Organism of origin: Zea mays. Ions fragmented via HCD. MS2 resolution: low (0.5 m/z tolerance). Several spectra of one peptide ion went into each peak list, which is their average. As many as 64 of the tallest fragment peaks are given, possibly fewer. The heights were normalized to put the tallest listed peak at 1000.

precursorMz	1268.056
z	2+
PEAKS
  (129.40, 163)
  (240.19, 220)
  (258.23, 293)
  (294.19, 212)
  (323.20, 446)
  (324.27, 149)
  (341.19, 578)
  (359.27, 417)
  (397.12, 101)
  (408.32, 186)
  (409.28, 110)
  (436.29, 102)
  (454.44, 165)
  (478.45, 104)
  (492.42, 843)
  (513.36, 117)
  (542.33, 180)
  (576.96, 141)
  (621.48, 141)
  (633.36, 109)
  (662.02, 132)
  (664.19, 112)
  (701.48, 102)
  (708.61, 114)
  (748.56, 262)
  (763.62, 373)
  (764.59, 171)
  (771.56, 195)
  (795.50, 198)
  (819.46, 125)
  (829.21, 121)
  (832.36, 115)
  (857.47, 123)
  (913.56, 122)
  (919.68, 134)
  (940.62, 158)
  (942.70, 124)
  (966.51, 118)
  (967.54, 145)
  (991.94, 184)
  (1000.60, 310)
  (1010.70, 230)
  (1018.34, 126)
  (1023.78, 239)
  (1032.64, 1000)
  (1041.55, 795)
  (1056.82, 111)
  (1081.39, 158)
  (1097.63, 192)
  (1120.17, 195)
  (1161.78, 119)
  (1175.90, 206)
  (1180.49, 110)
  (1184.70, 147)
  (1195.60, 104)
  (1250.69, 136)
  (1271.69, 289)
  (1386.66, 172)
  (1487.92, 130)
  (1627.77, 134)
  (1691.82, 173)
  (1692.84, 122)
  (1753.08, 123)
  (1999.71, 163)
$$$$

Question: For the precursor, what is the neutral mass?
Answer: Applying (m/z − 1.00728) × 2 yields 2534.097 Da.

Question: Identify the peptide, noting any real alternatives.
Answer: EQTLPSTSGM(+15.99)TDSSSGSASSEPTFK
Reliability: confident, 99%

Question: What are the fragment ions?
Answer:
ion	m/z
y21(2+)	1032.64
y4	492.42
b3-18	341.19
b3	359.27
b2	258.23
y13	1271.69
y10	1010.70
b2-18	240.19
y2	294.19
y7	795.50
y11	1097.63
y17	1691.82
y14	1386.66
b4-18	454.44
y19(2+)	940.62
y12	1184.70
y5	621.48
y17+i	1692.84
y6	708.61

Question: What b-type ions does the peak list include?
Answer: b2 and b3.

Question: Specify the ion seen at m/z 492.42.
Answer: The peak at m/z 492.42 is y4: the last 4 residues (PTFK), charge 1+.